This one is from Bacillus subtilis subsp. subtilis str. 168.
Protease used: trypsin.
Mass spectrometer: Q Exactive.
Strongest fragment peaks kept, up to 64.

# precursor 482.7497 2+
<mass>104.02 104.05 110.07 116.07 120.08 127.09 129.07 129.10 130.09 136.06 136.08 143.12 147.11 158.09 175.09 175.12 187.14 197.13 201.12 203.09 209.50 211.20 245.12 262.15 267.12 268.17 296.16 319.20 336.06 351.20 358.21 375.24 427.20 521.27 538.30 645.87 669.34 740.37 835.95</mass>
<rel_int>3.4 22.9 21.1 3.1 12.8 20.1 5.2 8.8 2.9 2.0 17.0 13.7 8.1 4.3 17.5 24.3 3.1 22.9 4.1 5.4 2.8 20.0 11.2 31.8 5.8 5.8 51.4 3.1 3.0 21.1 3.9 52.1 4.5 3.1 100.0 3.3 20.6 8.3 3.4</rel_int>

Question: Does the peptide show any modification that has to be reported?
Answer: Yes, modified as follows: cyclisation to pyroglutamate on the N-terminus.

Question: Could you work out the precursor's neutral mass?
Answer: 963.485 Da. Working: subtract the proton mass 1.00728 from the m/z, then multiply by 2.

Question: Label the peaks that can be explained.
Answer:
Imm-M: 104.05
Imm-Y: 136.08
y1-NH3: 158.09
int. AM-CO: 175.09
y1: 175.12
a2: 197.13
int. LS: 201.12
int. AM: 203.09
y2-NH3: 245.12
y2: 262.15
a3: 268.17
b3: 296.16
y3-NH3: 358.21
y3: 375.24
b4: 427.20
y4-NH3: 521.27
y4: 538.30
y5: 669.34
y6: 740.37

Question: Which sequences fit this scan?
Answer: [Gln->pyro-Glu]-QIAMYLSR
Confidence in the match: almost certain, 99%

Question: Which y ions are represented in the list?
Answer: y1, y2, y3, y4, y5 and y6.

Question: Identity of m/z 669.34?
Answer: Peak at m/z 669.34, assigned y5: the last 5 residues (MYLSR), charge 1+.

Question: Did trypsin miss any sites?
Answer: The peptide contains none.